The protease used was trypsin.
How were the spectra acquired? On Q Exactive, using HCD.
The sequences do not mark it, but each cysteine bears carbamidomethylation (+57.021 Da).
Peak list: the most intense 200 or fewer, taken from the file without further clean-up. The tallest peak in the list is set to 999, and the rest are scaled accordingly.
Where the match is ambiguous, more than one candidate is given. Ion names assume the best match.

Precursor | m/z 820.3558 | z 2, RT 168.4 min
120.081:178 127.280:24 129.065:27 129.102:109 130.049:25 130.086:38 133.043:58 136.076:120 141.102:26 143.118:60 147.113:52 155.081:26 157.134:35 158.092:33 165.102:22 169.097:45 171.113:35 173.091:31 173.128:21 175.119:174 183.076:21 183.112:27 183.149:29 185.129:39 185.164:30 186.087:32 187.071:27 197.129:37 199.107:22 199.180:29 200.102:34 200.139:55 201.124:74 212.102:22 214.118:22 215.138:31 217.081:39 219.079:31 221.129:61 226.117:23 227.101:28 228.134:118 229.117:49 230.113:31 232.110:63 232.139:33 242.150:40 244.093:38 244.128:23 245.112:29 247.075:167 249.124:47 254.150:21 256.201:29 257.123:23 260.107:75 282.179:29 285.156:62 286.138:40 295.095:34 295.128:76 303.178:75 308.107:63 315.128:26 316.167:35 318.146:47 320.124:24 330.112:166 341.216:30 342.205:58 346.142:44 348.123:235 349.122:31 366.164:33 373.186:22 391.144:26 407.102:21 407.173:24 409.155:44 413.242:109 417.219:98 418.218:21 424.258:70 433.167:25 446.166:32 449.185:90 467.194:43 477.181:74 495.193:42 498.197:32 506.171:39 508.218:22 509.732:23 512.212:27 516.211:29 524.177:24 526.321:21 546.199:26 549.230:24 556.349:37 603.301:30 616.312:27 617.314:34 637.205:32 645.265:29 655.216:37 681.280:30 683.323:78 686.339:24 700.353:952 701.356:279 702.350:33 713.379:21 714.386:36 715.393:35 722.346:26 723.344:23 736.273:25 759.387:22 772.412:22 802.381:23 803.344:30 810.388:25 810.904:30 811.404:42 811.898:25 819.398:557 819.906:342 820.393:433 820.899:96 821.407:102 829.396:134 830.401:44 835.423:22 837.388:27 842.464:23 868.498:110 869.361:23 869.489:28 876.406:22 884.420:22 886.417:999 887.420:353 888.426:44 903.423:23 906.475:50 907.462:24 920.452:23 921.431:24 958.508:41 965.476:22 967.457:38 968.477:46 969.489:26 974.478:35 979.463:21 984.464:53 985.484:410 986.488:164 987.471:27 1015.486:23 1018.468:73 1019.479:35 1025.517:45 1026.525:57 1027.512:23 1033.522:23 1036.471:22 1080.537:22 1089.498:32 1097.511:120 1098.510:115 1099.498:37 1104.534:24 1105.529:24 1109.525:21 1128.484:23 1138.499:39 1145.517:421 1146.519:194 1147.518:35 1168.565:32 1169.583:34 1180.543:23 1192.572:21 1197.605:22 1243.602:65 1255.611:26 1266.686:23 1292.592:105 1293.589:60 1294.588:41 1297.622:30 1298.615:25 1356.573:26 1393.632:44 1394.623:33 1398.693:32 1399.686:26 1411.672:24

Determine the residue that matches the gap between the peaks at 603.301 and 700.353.
Peak-to-peak difference 97.052; matches proline (P), residue mass 97.053.

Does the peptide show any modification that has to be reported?
None.

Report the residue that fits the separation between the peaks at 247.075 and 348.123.
gap=101.048; residue=threonine (T); residue mass=101.048

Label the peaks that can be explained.
ion	m/z
y1	175.119
y2	303.178
y3	417.219
y4	603.301
y5	700.353
y6	829.396
y7	886.417
y8	985.484
y9	1145.517
y10	1292.592
y11	1393.632
b2	247.075
b3	348.123
b4	495.193
b5	655.216
y1-17	158.092
y5-17	683.323
y9-17	1128.484
b3-18	330.112
b4-18	477.181
b6-18	736.273
a2	219.079
a3	320.124
a4	467.194
GE internal	187.071
EP-28 internal	199.107
DT internal	217.081
TF-28 internal	221.129
EP internal	227.101
CV-28 internal	232.110
TF internal	249.124
CV internal	260.107
VGE internal	286.138
FC internal	308.107
TFC-18 internal	391.144
FCV internal	407.173
TFC internal	409.155
imm F	120.081
imm C(cam)	133.043
y5+i	701.356
y6+i	830.401
y7+i	887.420
y7+2i	888.426
y8+i	986.488
y9+i	1146.519
y9+2i	1147.518
y10+i	1293.589
y10+2i	1294.588

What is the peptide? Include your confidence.
MDTFCVGEPWNQR
Assignment confidence: confident
Runners-up: none